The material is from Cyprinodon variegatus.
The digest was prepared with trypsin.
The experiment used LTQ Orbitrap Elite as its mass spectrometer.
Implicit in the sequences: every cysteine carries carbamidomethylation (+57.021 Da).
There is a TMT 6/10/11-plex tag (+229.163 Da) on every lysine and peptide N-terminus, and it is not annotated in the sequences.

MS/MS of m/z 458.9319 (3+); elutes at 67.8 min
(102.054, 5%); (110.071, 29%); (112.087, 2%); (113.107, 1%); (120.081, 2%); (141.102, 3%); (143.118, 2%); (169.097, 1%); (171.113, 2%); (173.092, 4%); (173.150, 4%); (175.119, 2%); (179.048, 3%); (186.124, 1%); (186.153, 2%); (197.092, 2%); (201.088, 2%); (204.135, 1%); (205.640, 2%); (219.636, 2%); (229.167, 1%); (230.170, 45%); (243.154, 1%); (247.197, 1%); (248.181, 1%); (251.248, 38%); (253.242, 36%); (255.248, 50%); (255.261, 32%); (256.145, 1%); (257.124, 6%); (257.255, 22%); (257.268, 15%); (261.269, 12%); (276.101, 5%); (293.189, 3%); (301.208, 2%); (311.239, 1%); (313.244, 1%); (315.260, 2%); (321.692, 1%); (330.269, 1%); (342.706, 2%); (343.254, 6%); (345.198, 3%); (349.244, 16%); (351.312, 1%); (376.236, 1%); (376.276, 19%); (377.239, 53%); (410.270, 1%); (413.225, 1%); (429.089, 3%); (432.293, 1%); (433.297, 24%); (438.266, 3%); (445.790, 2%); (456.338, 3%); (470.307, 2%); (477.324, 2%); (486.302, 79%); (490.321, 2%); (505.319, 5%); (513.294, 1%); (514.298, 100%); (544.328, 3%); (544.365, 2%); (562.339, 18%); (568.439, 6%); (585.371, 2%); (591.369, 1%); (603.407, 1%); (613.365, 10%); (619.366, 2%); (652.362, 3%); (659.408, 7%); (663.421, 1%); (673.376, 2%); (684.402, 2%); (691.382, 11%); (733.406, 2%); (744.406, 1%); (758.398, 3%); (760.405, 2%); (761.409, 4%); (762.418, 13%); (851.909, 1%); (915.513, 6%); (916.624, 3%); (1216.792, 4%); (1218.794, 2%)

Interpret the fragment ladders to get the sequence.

The neutral mass is 1373.774 Da for the 3+ precursor at m/z 458.9319.

y ions in order from the C-terminus, measured from water plus a proton (19.018):
y1 376.276: +357.258 = K(+229.16)
y2 433.297: +57.021 = G
y3 562.339: +129.042 = E
y4 691.382: +129.043 = E
y5 762.418: +71.036 = A
End of the y ladder to MH+: 612.36 = a gap (residues unknown)

The b ladder begins at 1.007 (a proton) and is read from the N-terminus:
b1 377.239: +376.232 = F with the terminal +229.16
b2 514.298: +137.059 = H
b3 613.365: +99.067 = V
b4 684.402: +71.037 = A

We match the spectrum to FHVAEEGK, calculated mass 1373.771 Da.

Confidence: 99%
Peak labels: immonium E (102.054), immonium H (110.071), immonium F (120.081), internal VA-CO (143.118), internal VA (171.113), internal AE-CO (173.092), internal AE (201.088), tag ion (230.170), b4++ (342.706), a1+ (349.244), y1+ (376.276), b1+ (377.239), y2+ (433.297), a2+ (486.302), b2+ (514.298), y3-H2O+ (544.328), y3+ (562.339), a3+ (585.371), b3+ (613.365), y4-H2O+ (673.376), b4+ (684.402), y4+ (691.382), y5-H2O+ (744.406), y5+ (762.418)